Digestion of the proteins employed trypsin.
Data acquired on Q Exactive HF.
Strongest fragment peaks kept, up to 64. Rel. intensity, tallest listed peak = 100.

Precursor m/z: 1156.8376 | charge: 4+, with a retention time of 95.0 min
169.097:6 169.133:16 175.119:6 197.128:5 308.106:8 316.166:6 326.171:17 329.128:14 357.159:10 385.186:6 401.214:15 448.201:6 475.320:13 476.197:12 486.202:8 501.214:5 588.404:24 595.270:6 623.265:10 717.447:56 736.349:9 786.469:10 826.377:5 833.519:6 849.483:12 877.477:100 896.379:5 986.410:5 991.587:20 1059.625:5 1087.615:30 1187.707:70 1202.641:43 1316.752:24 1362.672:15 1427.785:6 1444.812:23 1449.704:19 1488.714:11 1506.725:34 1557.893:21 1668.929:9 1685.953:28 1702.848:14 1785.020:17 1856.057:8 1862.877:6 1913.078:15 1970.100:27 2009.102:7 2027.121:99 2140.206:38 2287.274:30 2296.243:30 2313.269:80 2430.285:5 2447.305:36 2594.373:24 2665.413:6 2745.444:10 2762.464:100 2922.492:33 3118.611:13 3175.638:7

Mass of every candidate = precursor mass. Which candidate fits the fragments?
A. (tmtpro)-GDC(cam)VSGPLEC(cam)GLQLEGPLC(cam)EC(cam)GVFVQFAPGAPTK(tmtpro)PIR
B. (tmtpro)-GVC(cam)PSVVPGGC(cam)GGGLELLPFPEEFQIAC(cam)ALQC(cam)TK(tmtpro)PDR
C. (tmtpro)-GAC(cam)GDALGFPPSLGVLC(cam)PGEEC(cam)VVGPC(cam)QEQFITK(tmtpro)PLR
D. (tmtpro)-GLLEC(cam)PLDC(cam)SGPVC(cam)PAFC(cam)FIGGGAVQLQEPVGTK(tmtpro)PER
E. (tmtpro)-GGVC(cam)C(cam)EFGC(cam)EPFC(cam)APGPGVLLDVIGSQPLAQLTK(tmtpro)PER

(D)
Matched ions (b and y): 2 for A, 3 for B, 1 for C, 34 for D and 3 for E.

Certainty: confident, 99%
Peaks accounted for: 169.10: int. PA; 169.13: int. PV-CO; 175.12: y1; 197.13: int. PV; 308.11: int. FC(cam); 316.17: int. PAF; 326.17: int. PLD; 329.13: int. C(cam)PA; 357.16: int. PVC(cam); 401.21: y3; 475.32: b2; 476.20: int. C(cam)PAF; 486.20: int. C(cam)PLD; 588.40: b3; 623.27: int. PAFC(cam)F; 717.45: b4; 736.35: int. PAFC(cam)FI; 833.52: y4; 849.48: a5; 877.48: b5; 991.59: y6; 1059.63: a7; 1087.62: b7; 1187.71: y8; 1202.64: b8; 1316.75: y9; 1362.67: b9; 1427.79: y10-NH3; 1444.81: y10; 1449.70: b10; 1488.71: b11-H2O; 1506.73: b11; 1557.89: y11; 1668.93: y12-NH3; 1685.95: y12; 1702.85: b13; 1785.02: y13; 1856.06: y14; 1862.88: b14; 1913.08: y15; 1970.10: y16; 2009.10: y17-H2O; 2027.12: y17; 2140.21: y18; 2287.27: y19; 2430.29: y20-NH3; 2447.31: y20; 2594.37: y21; 2665.41: y22; 2745.44: y23-NH3; 2762.46: y23; 2922.49: y24; 3118.61: y26; 3175.64: y27